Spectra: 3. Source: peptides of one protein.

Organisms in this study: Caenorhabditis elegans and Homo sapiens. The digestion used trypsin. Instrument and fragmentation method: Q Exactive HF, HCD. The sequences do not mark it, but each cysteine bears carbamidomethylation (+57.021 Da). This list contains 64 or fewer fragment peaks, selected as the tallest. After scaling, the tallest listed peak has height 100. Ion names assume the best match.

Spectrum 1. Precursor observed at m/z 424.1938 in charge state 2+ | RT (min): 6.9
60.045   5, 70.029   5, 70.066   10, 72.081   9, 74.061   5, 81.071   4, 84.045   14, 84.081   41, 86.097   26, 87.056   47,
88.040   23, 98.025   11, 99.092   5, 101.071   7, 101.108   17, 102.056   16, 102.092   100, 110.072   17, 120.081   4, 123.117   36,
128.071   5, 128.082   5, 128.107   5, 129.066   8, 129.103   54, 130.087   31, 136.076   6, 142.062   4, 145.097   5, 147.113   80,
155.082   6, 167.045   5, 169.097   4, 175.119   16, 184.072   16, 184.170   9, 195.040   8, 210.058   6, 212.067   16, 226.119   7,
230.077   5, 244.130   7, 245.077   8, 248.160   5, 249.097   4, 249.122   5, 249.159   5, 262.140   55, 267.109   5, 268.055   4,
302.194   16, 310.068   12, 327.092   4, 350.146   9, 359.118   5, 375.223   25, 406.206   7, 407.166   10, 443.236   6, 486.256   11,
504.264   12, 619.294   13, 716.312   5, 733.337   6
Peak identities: 147.113 = y1 | 262.140 = y2 | 375.223 = y3 | 504.264 = y4 | 619.294 = y5 | 733.337 = y6 | 129.103 = y1-H2O | 130.087 = y1-NH3 | 244.130 = y2-H2O | 486.256 = y4-H2O | 716.312 = y6-NH3 | 212.067 = b2-NH3 | 327.092 = b3-NH3 | 87.056 = a1 | 359.118 = internal NDE | 84.045 = imm E-H2O | 84.081 = imm K-NH3 | 86.097 = imm L/I | 88.040 = imm D | 101.108 = imm K | 102.056 = imm E
Match: NNDELDK (0.99)

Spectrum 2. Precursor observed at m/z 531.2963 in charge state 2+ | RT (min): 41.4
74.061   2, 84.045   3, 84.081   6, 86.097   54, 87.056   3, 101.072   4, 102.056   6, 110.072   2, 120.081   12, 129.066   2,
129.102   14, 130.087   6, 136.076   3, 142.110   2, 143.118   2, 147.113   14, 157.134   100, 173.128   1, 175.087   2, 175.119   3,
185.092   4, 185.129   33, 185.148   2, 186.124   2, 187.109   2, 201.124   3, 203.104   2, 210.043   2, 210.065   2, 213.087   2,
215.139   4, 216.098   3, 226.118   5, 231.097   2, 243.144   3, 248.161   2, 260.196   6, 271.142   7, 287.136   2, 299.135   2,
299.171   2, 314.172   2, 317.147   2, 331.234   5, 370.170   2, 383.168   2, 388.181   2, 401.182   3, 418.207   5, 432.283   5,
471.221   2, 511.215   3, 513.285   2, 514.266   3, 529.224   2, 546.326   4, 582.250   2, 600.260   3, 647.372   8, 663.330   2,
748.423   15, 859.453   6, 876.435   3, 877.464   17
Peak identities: 147.113 = y1 | 260.196 = y2 | 331.234 = y3 | 432.283 = y4 | 546.326 = y5 | 647.372 = y6 | 748.423 = y7 | 877.464 = y8 | 185.129 = b2 | 314.172 = b3 | 129.102 = y1-H2O | 130.087 = y1-NH3 | 859.453 = y8-H2O | 157.134 = a2 | 185.092 = internal TT-H2O | 203.104 = internal TT | 213.087 = internal ET-H2O | 216.098 = internal TN | 231.097 = internal ET | 287.136 = internal NTA | 299.135 = internal TTN-H2O | 317.147 = internal TTN | 388.181 = internal TNTA | 74.061 = imm T | 84.045 = imm E-H2O | 84.081 = imm K-NH3 | 86.097 = imm L/I | 87.056 = imm N | 102.056 = imm E
Match: ALETTNTALK (0.99)

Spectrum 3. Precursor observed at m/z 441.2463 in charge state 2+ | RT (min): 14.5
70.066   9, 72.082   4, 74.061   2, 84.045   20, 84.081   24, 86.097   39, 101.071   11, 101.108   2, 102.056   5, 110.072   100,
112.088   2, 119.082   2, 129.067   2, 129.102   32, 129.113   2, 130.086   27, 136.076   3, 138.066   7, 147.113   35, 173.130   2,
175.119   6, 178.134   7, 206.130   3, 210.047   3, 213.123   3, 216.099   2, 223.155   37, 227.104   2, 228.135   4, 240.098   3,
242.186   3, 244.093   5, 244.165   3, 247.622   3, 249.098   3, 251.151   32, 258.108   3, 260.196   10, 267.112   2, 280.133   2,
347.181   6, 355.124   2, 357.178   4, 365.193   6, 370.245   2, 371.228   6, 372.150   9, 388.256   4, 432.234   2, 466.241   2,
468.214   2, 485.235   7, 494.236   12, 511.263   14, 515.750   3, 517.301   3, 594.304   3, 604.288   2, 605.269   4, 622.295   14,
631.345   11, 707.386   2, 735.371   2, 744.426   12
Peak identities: 147.113 = y1 | 260.196 = y2 | 388.256 = y3 | 517.301 = y4 | 631.345 = y5 | 744.426 = y6 | 251.151 = b2 | 365.193 = b3 | 494.236 = b4 | 247.622 = b4++ | 622.295 = b5 | 129.102 = y1-H2O | 130.086 = y1-NH3 | 242.186 = y2-H2O | 370.245 = y3-H2O | 371.228 = y3-NH3 | 347.181 = b3-H2O | 604.288 = b5-H2O | 605.269 = b5-NH3 | 223.155 = a2 | 466.241 = a4 | 594.304 = a5 | 216.099 = internal NE-CO | 228.135 = internal LN | 240.098 = internal EQ-H2O | 244.093 = internal NE | 258.108 = internal EQ | 357.178 = internal LNE | 372.150 = internal NEQ | 485.235 = internal LNEQ | 84.045 = imm E-H2O | 84.081 = imm K-NH3 | 86.097 = imm L/I | 101.071 = imm Q | 101.108 = imm K | 102.056 = imm E | 110.072 = imm H
Match: HLNEQLK (0.99)

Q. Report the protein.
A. Rootletin-like coiled-coil domain-containing protein (lfi-1, A0A5E4LWV7, Caenorhabditis elegans).